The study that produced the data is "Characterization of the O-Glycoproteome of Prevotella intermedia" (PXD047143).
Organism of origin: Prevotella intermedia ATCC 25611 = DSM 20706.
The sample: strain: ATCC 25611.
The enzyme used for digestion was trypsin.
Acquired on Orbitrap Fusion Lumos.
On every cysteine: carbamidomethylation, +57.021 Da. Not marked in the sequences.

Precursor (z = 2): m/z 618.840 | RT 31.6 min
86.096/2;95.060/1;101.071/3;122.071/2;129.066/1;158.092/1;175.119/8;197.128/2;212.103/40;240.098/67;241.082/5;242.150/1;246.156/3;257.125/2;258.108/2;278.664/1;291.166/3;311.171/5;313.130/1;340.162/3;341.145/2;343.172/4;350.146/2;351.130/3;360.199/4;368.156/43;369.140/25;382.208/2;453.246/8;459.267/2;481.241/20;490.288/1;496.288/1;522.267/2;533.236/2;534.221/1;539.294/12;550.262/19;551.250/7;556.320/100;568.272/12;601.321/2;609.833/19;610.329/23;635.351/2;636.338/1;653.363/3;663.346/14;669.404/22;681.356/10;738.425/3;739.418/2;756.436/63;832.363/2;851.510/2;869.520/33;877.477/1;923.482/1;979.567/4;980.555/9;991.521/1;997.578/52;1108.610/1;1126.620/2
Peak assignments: imm L/I at 86.096 | a1 at 101.071 | y1-17 at 158.092 | y1 at 175.119 | internal PV at 197.128 | a2 at 212.103 | b2 at 240.098 | internal QL at 242.150 | y2 at 246.156 | y5^2 at 278.664 | internal PVN at 311.171 | a3 at 340.162 | y3-17 at 343.172 | b3-18 at 350.146 | b3-17 at 351.130 | y3 at 360.199 | b3 at 368.156 | internal PVNA at 382.208 | a4 at 453.246 | y4 at 459.267 | b4 at 481.241 | y9-18^2 at 490.288 | y5-17 at 539.294 | b5-18 at 550.262 | b5-17 at 551.250 | y5 at 556.320 | b5 at 568.272 | precursor-18^2 at 609.833 | precursor-17^2 at 610.329 | a6 at 653.363 | b6-18 at 663.346 | y6 at 669.404 | b6 at 681.356 | y7-18 at 738.425 | y7 at 756.436 | y8-18 at 851.510 | y8 at 869.520 | b8 at 877.477 | y9-18 at 979.567 | y9-17 at 980.555 | b9 at 991.521 | y9 at 997.578 | y10 at 1108.610
ID: QE[-18.0106]QLSIPVNAR 0.45; alternatively QE[-18.0106]QISIPVNAR 0.45
Leucine and isoleucine cannot be told apart here.